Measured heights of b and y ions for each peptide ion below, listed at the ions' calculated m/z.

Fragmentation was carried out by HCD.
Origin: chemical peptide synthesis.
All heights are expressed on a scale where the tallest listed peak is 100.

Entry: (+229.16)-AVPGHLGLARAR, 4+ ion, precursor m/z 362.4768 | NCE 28
175.119  4 (y1)
246.156  2 (y2)
293.693  2 (y5(2+))
298.519  46 (y8(3+))
301.207  20 (b1)
317.526  1 (y9(3+))
322.204  47 (y6(2+))
346.208  17 (b5(2+))
349.877  22 (y10(3+))
378.746  100 (y7(2+))
400.276  47 (b2)
402.750  2 (b6(2+))
431.261  3 (b7(2+))
447.275  21 (y8(2+))
475.786  32 (y9(2+))
497.328  1 (b3)
524.312  14 (y10(2+))
554.350  34 (b4)
643.400  2 (y6)

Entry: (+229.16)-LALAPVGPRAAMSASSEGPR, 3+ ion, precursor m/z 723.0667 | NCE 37
175.119  21 (y1)
272.172  7 (y2)
329.193  100 (y3)
343.254  52 (b1)
414.291  43 (b2)
527.375  42 (b3)
545.268  3 (y5)
552.858  15 (b9(2+))
588.377  3 (b10(2+))
598.413  94 (b4)
623.895  5 (b11(2+))
632.300  7 (y6)
658.822  5 (y13(2+))
687.333  7 (y14(2+))
689.416  5 (b12(2+))
695.465  3 (b5)
703.337  11 (y7)
732.932  11 (b13(2+))
768.450  10 (b14(2+))
785.394  23 (y16(2+))
790.369  21 (y8)
794.534  22 (b6)
811.966  15 (b15(2+))
820.912  20 (y17(2+))
851.555  12 (b7)
855.482  16 (b16(2+))
877.454  22 (y18(2+))
912.973  51 (y19(2+))
920.003  45 (b17(2+))
921.409  17 (y9)
948.514  19 (b18(2+))
992.447  20 (y10)
997.041  8 (b19(2+))
1063.484  19 (y11)

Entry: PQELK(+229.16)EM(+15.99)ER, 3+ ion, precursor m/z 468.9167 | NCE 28
175.119  2 (y1)
226.119  8 (b2)
355.161  2 (b3)
413.255  2 (b5(2+))
469.252  100 (y5(2+))
525.794  6 (y6(2+))
580.240  1 (y4)
590.316  27 (y7(2+))
654.345  20 (y8(2+))

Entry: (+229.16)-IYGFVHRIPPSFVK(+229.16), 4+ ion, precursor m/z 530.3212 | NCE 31
238.176  6 (y2(2+))
311.710  2 (y3(2+))
343.254  4 (b1)
368.217  6 (b7(3+))
376.276  100 (y1)
403.752  2 (y5(2+))
405.911  12 (b8(3+))
437.270  2 (y9(3+))
438.262  18 (b9(3+))
452.279  13 (y6(2+))
470.613  4 (b10(3+))
473.771  1 (b6(2+))
475.344  63 (y2)
499.624  17 (b11(3+))
506.318  3 (b2)
548.647  3 (b12(3+))
551.822  23 (b7(2+))
563.339  11 (b3)
586.871  4 (y8(2+))
608.364  32 (b8(2+))
622.413  18 (y3)
655.401  19 (y9(2+))
656.890  3 (b9(2+))
704.935  4 (y10(2+))
709.445  15 (y4)
710.407  18 (b4)
748.932  64 (b11(2+))
806.497  7 (y5)
809.476  14 (b5)
822.467  47 (b12(2+))
903.550  2 (y6)
1215.720  2 (b8)

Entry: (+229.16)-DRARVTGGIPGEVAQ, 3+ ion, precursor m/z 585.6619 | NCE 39
147.076  58 (y1)
218.114  28 (y2)
345.197  11 (b1)
364.722  2 (b4(2+))
493.291  1 (b7(2+))
501.298  2 (b2)
521.801  25 (b8(2+))
578.343  20 (b9(2+))
626.870  4 (b10(2+))
627.844  1 (y13(2+))
655.381  30 (b11(2+))
705.894  72 (y14(2+))
719.902  100 (b12(2+))
769.436  7 (b13(2+))
804.955  2 (b14(2+))
1155.680  2 (b9)

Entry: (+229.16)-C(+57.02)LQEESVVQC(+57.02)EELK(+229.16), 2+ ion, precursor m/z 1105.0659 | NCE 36
376.276  100 (y1)
390.201  95 (b1)
489.360  50 (y2)
503.285  38 (b2)
618.402  20 (y3)
631.344  36 (b3)
760.386  38 (b4)
889.429  67 (b5)
907.476  33 (y5)
976.461  45 (b6)
1035.534  36 (y6)
1075.529  67 (b7)
1134.603  53 (y7)
1174.598  47 (b8)
1302.656  13 (b9)
1320.703  18 (y9)
1449.746  13 (y10)
1706.847  14 (y12)

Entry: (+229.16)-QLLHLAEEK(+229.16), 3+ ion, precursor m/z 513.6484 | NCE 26
361.232  100 (b4(2+))
376.276  11 (y1)
409.745  6 (y5(2+))
417.774  53 (b5(2+))
453.292  39 (b6(2+))
471.313  5 (b2)
478.274  8 (y6(2+))
505.318  20 (y2)
517.813  26 (b7(2+))
582.335  10 (b8(2+))
584.397  28 (b3)
634.361  34 (y3)
705.398  62 (y4)
721.456  16 (b4)
818.482  19 (y5)

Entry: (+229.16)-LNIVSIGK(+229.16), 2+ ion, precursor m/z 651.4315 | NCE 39
343.254  88 (b1)
376.276  71 (y1)
433.297  87 (y2)
457.297  98 (b2)
546.381  36 (y3)
570.381  74 (b3)
633.413  100 (y4)
669.450  60 (b4)
732.482  69 (y5)
756.482  44 (b5)
845.566  22 (y6)
869.566  13 (b6)
959.609  37 (y7)

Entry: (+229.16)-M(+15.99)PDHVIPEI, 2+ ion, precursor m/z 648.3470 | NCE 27
261.145  2 (y2)
358.197  100 (y3)
363.676  12 (b4(2+))
377.206  2 (b1)
413.210  28 (b5(2+))
469.752  22 (b6(2+))
471.281  8 (y4)
518.278  2 (b7(2+))
582.800  7 (b8(2+))
589.285  3 (b3)
726.344  6 (b4)
825.413  13 (b5)
938.497  56 (b6)

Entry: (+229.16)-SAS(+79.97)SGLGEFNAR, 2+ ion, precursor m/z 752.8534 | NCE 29
175.119  100 (y1)
246.156  35 (y2)
317.202  70 (b1)
360.199  12 (y3)
388.239  61 (b2)
507.267  90 (y4)
555.238  9 (b3)
636.310  13 (y5)
693.331  49 (y6)
699.291  9 (b5)
806.416  14 (y7)
812.375  16 (b6)
863.437  31 (y8)
869.397  8 (b7)
950.469  71 (y9)
998.439  18 (b8)
1145.508  5 (b9)
1330.588  6 (b11)

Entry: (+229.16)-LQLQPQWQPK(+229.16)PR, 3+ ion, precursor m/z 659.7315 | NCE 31
175.119  4 (y1)
272.172  10 (y2)
343.254  23 (b1)
363.745  23 (y4(2+))
427.774  3 (y5(2+))
471.313  27 (b2)
520.814  9 (y6(2+))
584.397  30 (b3)
633.369  65 (y8(2+))
697.399  12 (y9(2+))
712.456  100 (b4)
726.482  54 (y4)
753.941  14 (y10(2+))
817.970  35 (y11(2+))
853.511  12 (b10(2+))
854.541  17 (y5)
902.038  9 (b11(2+))
937.567  30 (b6)
1040.620  17 (y6)
1123.646  9 (b7)
1168.679  6 (y7)
1251.705  9 (b8)
1265.732  47 (y8)
1393.790  6 (y9)

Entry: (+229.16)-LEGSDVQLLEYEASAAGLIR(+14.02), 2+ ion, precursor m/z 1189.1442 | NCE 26
189.135  31 (y1)
343.254  32 (b1)
472.297  52 (b2)
529.318  10 (b3)
543.361  8 (y5)
614.398  9 (y6)
701.430  13 (y7)
731.377  100 (b5)
772.468  26 (y8)
830.446  35 (b6)
901.510  18 (y9)
953.499  12 (y18(2+))
958.504  26 (b7)
1064.573  37 (y10)
1071.588  41 (b8)
1184.672  35 (b9)
1193.616  37 (y11)
1306.700  19 (y12)
1313.715  39 (b10)
1419.784  20 (y13)
1547.843  18 (y14)
1605.821  16 (b12)
1646.911  48 (y15)
1905.964  25 (b16)

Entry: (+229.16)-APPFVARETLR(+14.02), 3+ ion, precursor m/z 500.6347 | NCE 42
189.135  60 (y1)
301.207  100 (b1)
302.219  12 (y2)
380.227  3 (y6(2+))
398.260  27 (b2)
403.266  13 (y3)
429.761  4 (y7(2+))
484.798  5 (b7(2+))
532.309  18 (y4)
549.319  4 (b8(2+))
551.822  17 (y9(2+))
599.843  11 (b9(2+))
600.348  70 (y10(2+))
642.381  48 (b4)
656.385  5 (b10(2+))
741.450  6 (b5)
1102.637  3 (y9)

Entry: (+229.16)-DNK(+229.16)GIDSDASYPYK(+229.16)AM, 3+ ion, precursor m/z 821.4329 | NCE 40
150.058  2 (y1)
221.095  1 (y2)
345.197  34 (b1)
408.753  9 (b3(2+))
419.738  6 (y5(2+))
437.263  19 (b4(2+))
459.240  10 (b2)
493.805  10 (b5(2+))
551.319  80 (b6(2+))
578.353  30 (y3)
594.835  6 (b7(2+))
652.348  100 (b8(2+))
681.334  3 (y10(2+))
687.867  23 (b9(2+))
731.383  24 (b10(2+))
741.417  18 (y4)
812.915  4 (b11(2+))
816.498  4 (b3)
838.469  53 (y5)
873.519  4 (b4)
1001.533  6 (y6)
1002.529  2 (y14(2+))
1088.565  3 (y7)
1101.630  8 (b6)
1159.602  4 (y8)
1274.629  1 (y9)
1303.689  6 (b8)
1361.661  1 (y10)
1461.759  1 (b10)